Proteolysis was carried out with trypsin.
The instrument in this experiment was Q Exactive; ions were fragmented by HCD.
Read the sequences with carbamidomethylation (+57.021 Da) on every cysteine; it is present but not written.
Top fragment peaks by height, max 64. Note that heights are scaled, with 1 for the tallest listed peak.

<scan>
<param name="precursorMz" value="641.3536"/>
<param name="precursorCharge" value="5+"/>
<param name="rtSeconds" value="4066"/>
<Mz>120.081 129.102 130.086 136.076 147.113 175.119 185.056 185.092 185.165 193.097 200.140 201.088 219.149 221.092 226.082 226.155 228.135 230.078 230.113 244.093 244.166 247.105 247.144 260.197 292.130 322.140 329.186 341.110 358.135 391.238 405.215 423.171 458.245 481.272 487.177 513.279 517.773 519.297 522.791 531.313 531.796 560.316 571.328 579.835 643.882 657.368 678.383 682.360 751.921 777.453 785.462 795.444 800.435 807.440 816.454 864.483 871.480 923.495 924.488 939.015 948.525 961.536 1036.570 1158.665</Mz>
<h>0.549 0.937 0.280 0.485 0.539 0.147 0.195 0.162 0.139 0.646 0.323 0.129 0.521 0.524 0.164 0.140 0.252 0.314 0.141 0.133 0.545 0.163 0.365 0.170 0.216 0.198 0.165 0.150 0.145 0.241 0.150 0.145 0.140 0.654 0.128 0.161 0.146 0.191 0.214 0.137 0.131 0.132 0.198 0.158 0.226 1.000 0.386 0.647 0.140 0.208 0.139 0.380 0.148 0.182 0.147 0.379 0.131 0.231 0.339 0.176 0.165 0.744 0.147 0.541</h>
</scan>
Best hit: KPMTITQAENIVFVQTDKPIYKPGQTVR
Certainty: 0.99
Alternative assignments: none found
Formula: C144H236N38O42S; Theoretical neutral mass: 3201.7220 Da; Mass error: +3.0 ppm; Backbone bonds with an ion: 15 of 27; Neutral mass: 3201.732 Da; Stretches of unproven order: K1-P2, M3-T4, T6-Q7, E9-V12, F13-Q15, T16-D17, G24-V27
Annotated peaks: 120.081 F immonium, 136.076 Y immonium, 175.119 y_1+, 226.155 b_2+, 329.186 y_6++, 458.245 b_4+, 522.791 y_9-NH3++, 531.313 y_9++, 560.316 y_5+, 571.328 b_5+, 579.835 y_10++, 643.882 y_11++, 657.368 y_6+, 682.360 b_18+++, 751.921 y_13++, 785.462 y_7+, 800.435 b_7+, 807.440 y_14-NH3++, 871.480 b_8+, 939.015 y_16++, 948.525 y_8+, 1036.570 y_18-NH3++, 1158.665 y_10+